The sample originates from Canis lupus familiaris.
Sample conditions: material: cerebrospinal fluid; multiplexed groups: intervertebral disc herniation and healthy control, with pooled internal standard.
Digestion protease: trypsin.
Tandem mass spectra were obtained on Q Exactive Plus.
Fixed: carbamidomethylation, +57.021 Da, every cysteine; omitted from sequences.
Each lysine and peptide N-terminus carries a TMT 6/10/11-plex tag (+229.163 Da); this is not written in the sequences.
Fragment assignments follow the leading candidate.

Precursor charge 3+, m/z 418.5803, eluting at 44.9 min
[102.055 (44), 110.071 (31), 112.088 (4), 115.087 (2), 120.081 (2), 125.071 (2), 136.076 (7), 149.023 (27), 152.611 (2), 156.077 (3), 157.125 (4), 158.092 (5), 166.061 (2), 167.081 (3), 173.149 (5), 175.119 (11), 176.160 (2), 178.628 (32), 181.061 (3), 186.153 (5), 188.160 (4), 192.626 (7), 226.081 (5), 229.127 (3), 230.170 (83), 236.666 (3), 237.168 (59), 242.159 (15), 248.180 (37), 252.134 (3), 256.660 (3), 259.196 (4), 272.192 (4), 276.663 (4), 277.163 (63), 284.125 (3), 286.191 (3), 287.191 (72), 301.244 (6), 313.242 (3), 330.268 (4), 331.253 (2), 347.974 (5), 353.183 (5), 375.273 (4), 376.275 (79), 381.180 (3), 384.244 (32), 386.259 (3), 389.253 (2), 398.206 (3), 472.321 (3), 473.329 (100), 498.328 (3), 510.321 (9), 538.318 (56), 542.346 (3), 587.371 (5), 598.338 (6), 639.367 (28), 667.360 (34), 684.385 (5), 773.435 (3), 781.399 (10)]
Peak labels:
mz,ion
376.275,y1
473.329,y2
237.168,y2²⁺
587.371,y3
773.435,y5
287.191,b1
384.244,b2
538.318,b4
667.360,b5
781.399,b6
259.196,a1
510.321,a4
639.367,a5
252.134,int(PPG)
284.125,int(PGE)
102.055,imm(E)
230.170,tag ion
Sequences that fit:
1) GPPGENPK: confident
Molecular formula: C50[13C]8H94N12[15N]2O16
Monoisotopic mass: 1252.7181 Da
Backbone bonds with an ion: 7 of 7
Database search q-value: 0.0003
Protein match: Insulin-like growth factor-binding protein 6 (IGFBP6, A0A8P0NSQ8)
Location: 108-115
Precursor neutral mass: 1252.719 Da
Order not shown by the fragments: none